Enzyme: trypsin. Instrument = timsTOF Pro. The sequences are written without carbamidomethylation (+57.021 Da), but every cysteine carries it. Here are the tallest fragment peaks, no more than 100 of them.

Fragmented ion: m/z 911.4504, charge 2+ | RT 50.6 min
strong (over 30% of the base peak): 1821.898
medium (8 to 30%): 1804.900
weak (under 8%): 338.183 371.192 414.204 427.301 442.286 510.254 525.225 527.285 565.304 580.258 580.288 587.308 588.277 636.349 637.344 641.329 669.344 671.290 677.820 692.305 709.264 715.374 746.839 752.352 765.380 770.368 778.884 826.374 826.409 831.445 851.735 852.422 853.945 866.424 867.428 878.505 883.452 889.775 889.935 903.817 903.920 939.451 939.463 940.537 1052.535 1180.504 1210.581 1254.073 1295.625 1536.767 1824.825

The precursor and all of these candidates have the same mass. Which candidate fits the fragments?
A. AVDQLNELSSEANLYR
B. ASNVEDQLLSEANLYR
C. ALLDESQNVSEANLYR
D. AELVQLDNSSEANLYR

AVDQLNELSSEANLYR, option A. Series b and y, matched ions: 15 for A, 5 for B, 5 for C and 7 for D.

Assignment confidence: confident, 99%
Annotated peaks:
| m/z | ion |
|---|---|
| 338.183 | y2 |
| 565.304 | y4 |
| 636.349 | y5 |
| 765.380 | y6 |
| 852.422 | y7 |
| 939.451 | y8 |
| 1052.535 | y9 |
| 1295.625 | y11 |
| 1536.767 | y13 |
| 826.409 | y14++ |
| 414.204 | b4 |
| 527.285 | b5 |
| 641.329 | b6 |
| 770.368 | b7 |
| 883.452 | b8 |
| 867.428 | y15-NH3++ |
| 510.254 | b5-NH3 |
| 752.352 | b7-H2O |
| 866.424 | b8-NH3 |
| 1821.898 | p |